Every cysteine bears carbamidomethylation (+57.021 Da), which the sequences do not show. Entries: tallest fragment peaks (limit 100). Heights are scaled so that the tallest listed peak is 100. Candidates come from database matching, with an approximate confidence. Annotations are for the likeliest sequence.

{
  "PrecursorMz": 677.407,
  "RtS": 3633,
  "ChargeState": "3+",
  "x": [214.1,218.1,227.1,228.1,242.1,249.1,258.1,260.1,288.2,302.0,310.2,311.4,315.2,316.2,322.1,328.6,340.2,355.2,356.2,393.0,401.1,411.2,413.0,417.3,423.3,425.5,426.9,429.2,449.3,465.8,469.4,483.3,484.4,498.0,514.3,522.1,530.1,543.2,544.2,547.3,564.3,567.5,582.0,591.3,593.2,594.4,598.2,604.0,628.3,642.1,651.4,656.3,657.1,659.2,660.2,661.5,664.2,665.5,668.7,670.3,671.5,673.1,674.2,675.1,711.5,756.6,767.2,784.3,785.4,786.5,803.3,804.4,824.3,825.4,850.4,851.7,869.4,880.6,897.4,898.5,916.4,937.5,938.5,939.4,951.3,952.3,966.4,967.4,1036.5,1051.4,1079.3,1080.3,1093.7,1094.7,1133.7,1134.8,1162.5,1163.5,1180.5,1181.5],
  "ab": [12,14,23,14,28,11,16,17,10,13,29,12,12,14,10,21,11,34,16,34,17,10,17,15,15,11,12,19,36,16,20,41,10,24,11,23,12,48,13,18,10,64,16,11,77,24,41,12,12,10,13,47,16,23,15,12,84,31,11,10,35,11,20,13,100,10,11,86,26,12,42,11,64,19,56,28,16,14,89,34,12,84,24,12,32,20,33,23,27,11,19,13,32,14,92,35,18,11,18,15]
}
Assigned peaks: y2 = 218.1, b3 = 315.2, b6^2+ = 328.6, y3 = 355.2, b7^2+ = 393.0, b8^2+ = 449.3, y4 = 483.3, y4 isotope = 484.4, b9^2+ = 498.0, b5 = 543.2, b5 isotope = 544.2, b10^2+ = 547.3, y10^2+ = 567.5, y5 = 598.2, b11^2+ = 604.0, b6 = 656.3, b6 isotope = 657.1, p-H2O^3+ = 671.5, y6 = 711.5, b7 = 784.3, b7 isotope = 785.4, y7 = 824.3, y7 isotope = 825.4, b8 = 897.4, b8 isotope = 898.5, y8 = 937.5, y8 isotope = 938.5, y17^2+ = 951.3, y9 = 1036.5, b10 = 1093.7, b10 isotope = 1094.7, y10 = 1133.7, y10 isotope = 1134.8
Proposed peptide: KVSDILQLPVLLLDQHAK
Conf.: 50%
Runners-up: KVSDLLQLPVLLLDQHAK [50%]
I/L variants: identical fragment masses.
Observed mass: 2029.199 Da

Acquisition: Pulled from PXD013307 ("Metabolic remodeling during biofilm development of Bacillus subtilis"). In terms of species, the sample is from Bacillus subtilis subsp. subtilis NCIB 3610 = ATCC 6051 = DSM 10. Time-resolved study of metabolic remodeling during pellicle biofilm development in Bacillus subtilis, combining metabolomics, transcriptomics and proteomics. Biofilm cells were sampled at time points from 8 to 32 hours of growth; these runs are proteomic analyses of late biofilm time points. The sample: strain: NCIB 3610; material: pellicle biofilm cells; time: 32 h. The sample was digested using trypsin. Fragmentation type: HCD. Fragment tolerance: 0.5 m/z.